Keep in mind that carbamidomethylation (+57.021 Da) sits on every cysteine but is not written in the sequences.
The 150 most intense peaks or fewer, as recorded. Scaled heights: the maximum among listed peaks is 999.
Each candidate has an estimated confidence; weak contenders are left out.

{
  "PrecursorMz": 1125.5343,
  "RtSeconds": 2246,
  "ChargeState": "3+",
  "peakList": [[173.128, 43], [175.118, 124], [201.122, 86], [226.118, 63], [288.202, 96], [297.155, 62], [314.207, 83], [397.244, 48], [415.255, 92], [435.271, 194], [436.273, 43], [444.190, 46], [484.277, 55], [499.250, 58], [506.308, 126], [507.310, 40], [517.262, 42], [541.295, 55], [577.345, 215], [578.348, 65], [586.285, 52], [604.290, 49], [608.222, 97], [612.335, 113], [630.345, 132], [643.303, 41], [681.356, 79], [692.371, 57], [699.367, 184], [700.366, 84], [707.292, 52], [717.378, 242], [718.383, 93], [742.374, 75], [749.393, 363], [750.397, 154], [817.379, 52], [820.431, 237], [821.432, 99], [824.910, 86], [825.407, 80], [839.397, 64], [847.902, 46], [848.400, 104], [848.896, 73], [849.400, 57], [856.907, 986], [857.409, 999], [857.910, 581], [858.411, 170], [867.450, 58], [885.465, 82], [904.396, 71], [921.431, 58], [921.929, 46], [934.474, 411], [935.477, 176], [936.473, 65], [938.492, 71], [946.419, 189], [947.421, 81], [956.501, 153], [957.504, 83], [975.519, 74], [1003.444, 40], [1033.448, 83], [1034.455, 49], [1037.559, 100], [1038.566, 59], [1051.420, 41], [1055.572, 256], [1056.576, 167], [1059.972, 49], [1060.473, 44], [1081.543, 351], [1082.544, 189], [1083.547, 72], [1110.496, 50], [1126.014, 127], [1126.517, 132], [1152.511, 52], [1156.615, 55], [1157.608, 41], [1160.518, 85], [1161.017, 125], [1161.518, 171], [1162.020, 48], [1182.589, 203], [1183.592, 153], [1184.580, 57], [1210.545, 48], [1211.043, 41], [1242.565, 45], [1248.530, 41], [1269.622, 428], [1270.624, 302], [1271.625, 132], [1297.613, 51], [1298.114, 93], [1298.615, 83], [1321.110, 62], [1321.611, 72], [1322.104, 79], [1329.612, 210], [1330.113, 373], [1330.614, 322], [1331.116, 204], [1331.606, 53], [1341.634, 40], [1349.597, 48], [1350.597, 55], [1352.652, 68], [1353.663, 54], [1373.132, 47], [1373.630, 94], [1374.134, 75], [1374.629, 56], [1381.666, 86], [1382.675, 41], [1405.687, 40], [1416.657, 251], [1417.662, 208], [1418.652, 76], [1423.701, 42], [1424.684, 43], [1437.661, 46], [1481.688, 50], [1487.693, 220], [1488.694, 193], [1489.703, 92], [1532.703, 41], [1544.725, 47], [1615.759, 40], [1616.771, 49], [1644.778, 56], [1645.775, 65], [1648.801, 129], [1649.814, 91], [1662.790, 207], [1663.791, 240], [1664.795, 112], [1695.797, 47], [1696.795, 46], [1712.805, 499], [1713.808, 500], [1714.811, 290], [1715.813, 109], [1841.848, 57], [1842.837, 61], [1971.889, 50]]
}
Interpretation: SLITSGASPAAVTTM[Oxidation]EEPQAM[Oxidation]STFNAGDAAFLR
ID confidence: almost certain, 99%
Mods: oxidation on M15 and oxidation on M21 | Elemental formula: C143H228N38O52S2 | Precursor error: +0.1 ppm | From protein: Putative ABC transporter-binding protein (FEAC_27220, A0A0D8FQH5) | Residues: 255-287 | Protein's organism: Ferrimicrobium acidiphilum | Order not fixed by the main ion series: S1-L2, S5-A7, P9-A10, T14-E16
Explained peaks: a2 = 173.128 | y1 = 175.118 | b2 = 201.122 | PQ internal = 226.118 | y2 = 288.202 | PQA internal = 297.155 | b3 = 314.207 | b4-H2O = 397.244 | b4 = 415.255 | y3 = 435.271 | y3 isotope = 436.273 | PQAM[Oxidation] internal = 444.190 | b5-H2O = 484.277 | y4 = 506.308 | y4 isotope = 507.310 | b6-H2O = 541.295 | y5 = 577.345 | y5 isotope = 578.348 | b7-H2O = 612.335 | b7 = 630.345 | y6 = 692.371 | b8-H2O = 699.367 | b8-H2O isotope = 700.366 | b8 = 717.378 | b8 isotope = 718.383 | y7 = 749.393 | y7 isotope = 750.397 | y8 = 820.431 | y8 isotope = 821.432 | y16-CH4SO 2+ = 824.910 | y16-CH4SO 2+ isotope = 825.407 | y16-H2O 2+ = 847.902 | y16-NH3 2+ = 848.400 | y16-NH3 2+ isotope = 848.896 | y16-NH3 2+ 2nd isotope = 849.400 | y16 2+ = 856.907 | y16 2+ isotope = 857.409 | y16 2+ 2nd isotope = 857.910 | y16 2+ 3rd isotope = 858.411 | b10-H2O = 867.450 | b10 = 885.465 | y17 2+ = 921.431 | y17 2+ isotope = 921.929 | y9 = 934.474 | y9 isotope = 935.477 | y9 2nd isotope = 936.473 | b11-H2O = 938.492 | b11 = 956.501 | b11 isotope = 957.504 | b12-H2O = 1037.559 | b12-H2O isotope = 1038.566 | b12 = 1055.572 | b12 isotope = 1056.576 | y10 = 1081.543 | y10 isotope = 1082.544 | y10 2nd isotope = 1083.547 | b13 = 1156.615 | b13 isotope = 1157.608 | y21 2+ = 1160.518 | y21 2+ isotope = 1161.017 | y21 2+ 2nd isotope = 1161.518 | y21 2+ 3rd isotope = 1162.020 | y11 = 1182.589 | y11 isotope = 1183.592 | y12 = 1269.622 | y12 isotope = 1270.624 | y12 2nd isotope = 1271.625 | y25-CH4SO 2+ = 1297.613 | y25-CH4SO 2+ isotope = 1298.114 | y25-CH4SO 2+ 2nd isotope = 1298.615 | y25-NH3 2+ = 1321.110 | y25-NH3 2+ isotope = 1321.611 | y25-NH3 2+ 2nd isotope = 1322.104 | y25 2+ = 1329.612 | y25 2+ isotope = 1330.113 | y25 2+ 2nd isotope = 1330.614 | y25 2+ 3rd isotope = 1331.116 | y13-CH4SO = 1352.652 | y13-CH4SO isotope = 1353.663 | y26 2+ = 1373.132 | y26 2+ isotope = 1373.630 | y26 2+ 2nd isotope = 1374.134 | y26 2+ 3rd isotope = 1374.629 | y13 = 1416.657 | y13 isotope = 1417.662 | y14-CH4SO = 1423.701 | y14 = 1487.693 | y14 isotope = 1488.694 | y14 2nd isotope = 1489.703 | y15 = 1615.759 | y15 isotope = 1616.771 | b17-H2O = 1644.778 | b17-H2O isotope = 1645.775 | y16-CH4SO = 1648.801 | y16-CH4SO isotope = 1649.814 | b17 = 1662.790 | b17 isotope = 1663.791 | b17 2nd isotope = 1664.795 | y16 = 1712.805 | y16 isotope = 1713.808 | y16 2nd isotope = 1714.811 | y16 3rd isotope = 1715.813 | y17 = 1841.848 | y17 isotope = 1842.837

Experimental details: The analysed material came from Ferrimicrobium acidiphilum DSM 19497. Conditions of this sample: strain: DSM 19497; material: cells. Digestion of the proteins employed trypsin. Instrument: Orbitrap Fusion; fragmentation: HCD.